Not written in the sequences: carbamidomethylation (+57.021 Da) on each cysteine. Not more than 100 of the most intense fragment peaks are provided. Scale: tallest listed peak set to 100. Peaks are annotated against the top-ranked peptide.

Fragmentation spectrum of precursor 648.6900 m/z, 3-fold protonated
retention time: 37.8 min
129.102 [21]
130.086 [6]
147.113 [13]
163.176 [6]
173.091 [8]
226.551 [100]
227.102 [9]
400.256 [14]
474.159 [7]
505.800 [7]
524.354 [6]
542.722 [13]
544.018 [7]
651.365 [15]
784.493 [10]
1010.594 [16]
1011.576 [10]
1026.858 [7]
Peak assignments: 147.113 = y1, 400.256 = y4, 784.493 = y8, 1010.594 = y10, 505.800 = y10 2+, 651.365 = y13 2+, 129.102 = y1-H2O, 130.086 = y1-NH3, 173.091 = a2
Peptide call: EANSKLPGHPELGLTPGVK
Conf.: 0.90
Elemental formula: C86H142N24O27
Mass error: +0.3 ppm
Bonds covered: 5 of 18
Observed mass: 1943.048 Da
Residues whose order the peaks leave open: E1-L6, P7-H9, P10-E11, L12-T15, P16-V18

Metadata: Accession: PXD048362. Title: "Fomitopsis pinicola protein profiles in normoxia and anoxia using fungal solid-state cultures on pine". Derived from Fomitopsis pinicola. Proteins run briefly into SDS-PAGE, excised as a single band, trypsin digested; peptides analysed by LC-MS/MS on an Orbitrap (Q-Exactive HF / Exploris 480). Protease: trypsin. Instrument: Orbitrap Exploris 480.